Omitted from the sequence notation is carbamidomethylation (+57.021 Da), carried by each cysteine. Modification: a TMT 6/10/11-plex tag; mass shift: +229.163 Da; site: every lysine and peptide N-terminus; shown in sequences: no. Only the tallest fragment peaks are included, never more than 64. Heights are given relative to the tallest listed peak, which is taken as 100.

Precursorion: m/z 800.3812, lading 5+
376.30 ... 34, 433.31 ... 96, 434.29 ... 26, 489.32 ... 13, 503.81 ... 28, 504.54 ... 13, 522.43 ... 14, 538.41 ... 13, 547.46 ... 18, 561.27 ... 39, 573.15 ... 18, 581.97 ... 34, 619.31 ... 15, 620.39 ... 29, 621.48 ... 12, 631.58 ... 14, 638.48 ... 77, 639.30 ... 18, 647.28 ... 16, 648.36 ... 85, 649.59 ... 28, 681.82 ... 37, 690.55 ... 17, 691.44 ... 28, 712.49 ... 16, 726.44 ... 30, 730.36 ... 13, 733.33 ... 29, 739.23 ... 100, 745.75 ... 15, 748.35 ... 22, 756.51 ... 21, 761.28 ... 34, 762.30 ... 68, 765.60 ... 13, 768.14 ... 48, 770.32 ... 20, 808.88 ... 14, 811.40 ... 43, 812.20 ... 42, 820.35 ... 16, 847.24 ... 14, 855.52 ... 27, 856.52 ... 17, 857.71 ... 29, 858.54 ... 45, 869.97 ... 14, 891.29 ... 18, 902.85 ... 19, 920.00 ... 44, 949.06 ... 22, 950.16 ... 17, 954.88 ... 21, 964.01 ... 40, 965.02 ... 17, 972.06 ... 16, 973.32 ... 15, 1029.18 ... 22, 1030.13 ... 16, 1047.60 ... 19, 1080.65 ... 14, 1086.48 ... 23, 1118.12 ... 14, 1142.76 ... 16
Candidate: FQDLSEGSSISQLSFAEDIS[Phospho]ADEDDQILSQGK (fair, 65%); alternatively FQDLSEGSSISQLS[Phospho]FAEDISADEDDQILSQGK (speculative, 5%)
Precursor neutral mass: 3996.870 Da
Identified fragments under the best match: 376.30 (y1); 433.31 (y2); 434.29 (y2 13C); 561.27 (y3); 620.39 (b3); 621.48 (b3 13C); 648.36 (y4); 733.33 (b4); 761.28 (y5); 820.35 (b5); 964.01 (b16^2); 972.06 (y15^2); 1142.76 (b19^2)

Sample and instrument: organism=Homo sapiens. The study examines how short (3 h) amino acid withdrawal remodels the phosphoproteome of cytosolic and nuclear fractions of HEK293T cells. Fractionated samples from fed and starved cells were combined by TMT labelling, enriched for phosphopeptides and split into high-pH fractions. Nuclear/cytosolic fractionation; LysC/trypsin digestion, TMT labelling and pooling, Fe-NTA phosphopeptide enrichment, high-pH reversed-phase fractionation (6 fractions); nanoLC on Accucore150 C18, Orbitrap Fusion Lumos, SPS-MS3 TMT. Conditions of this sample: strain: HEK293T; material: cells; extract: phosphopeptide enrichment (Fe-NTA); fraction: 5. Digest: trypsin. How were the spectra acquired? On Orbitrap Fusion Lumos, using CID. Fragment tolerance: 0.5 m/z.